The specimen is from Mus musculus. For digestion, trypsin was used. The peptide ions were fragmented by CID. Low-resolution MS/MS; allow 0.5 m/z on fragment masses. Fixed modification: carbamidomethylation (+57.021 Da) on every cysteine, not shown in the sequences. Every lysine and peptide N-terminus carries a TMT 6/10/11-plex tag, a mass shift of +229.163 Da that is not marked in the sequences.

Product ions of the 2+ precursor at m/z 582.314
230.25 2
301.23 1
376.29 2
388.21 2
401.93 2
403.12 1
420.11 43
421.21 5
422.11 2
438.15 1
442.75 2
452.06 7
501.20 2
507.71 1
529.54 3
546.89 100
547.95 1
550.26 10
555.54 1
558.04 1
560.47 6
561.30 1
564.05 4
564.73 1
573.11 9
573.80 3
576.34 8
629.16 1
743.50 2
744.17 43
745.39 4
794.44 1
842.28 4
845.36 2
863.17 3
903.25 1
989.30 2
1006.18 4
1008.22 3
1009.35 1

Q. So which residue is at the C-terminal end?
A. That is arginine (R).

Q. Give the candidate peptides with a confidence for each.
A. ASLQDTGSR, 99%

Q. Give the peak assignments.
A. 401.93 = y4-H2O, 420.11 = y4, 421.21 = y4 iso1, 501.20 = b3, 573.11 = prec-H2O++, 744.17 = b5, 863.17 = y8

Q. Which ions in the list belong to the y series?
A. y4 and y8.

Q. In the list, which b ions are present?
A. b3 and b5.

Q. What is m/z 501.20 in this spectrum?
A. The peak at m/z 501.20 belongs to b3, i.e. the first 3 residues (ASL), charge 1+.